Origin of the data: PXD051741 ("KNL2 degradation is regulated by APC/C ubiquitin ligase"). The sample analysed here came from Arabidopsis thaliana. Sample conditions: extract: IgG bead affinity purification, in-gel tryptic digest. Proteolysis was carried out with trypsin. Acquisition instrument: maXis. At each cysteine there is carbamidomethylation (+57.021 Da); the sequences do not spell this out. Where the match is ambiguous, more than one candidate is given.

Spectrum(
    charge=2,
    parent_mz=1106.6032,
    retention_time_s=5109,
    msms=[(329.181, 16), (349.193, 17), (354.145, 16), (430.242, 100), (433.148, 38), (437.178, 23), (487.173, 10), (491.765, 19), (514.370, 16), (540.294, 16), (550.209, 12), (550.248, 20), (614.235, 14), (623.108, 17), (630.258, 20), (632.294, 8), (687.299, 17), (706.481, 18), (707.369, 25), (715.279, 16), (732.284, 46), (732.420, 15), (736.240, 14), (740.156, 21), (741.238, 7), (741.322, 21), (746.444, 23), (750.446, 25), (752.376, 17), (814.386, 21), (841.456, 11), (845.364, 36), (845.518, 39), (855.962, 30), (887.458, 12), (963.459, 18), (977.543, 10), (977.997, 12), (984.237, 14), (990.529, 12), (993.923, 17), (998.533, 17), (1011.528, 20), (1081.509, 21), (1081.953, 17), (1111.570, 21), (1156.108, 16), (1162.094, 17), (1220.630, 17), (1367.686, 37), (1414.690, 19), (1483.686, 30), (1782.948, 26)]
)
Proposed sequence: LVYVSALVFGDASSFLLPWK (prob. 90%)
Mods: none; Chemical formula: C109H162N22O27; Theoretical neutral mass: 2211.1980 Da; Matched intensity: 23%; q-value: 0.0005; Precursor neutral mass: 2211.192 Da
Peak assignments: 430.242 (y3+), 977.543 (y8+), 1220.630 (y11+), 1367.686 (y12+), 746.444 (b7+), 845.518 (b8+), 1782.948 (b17+)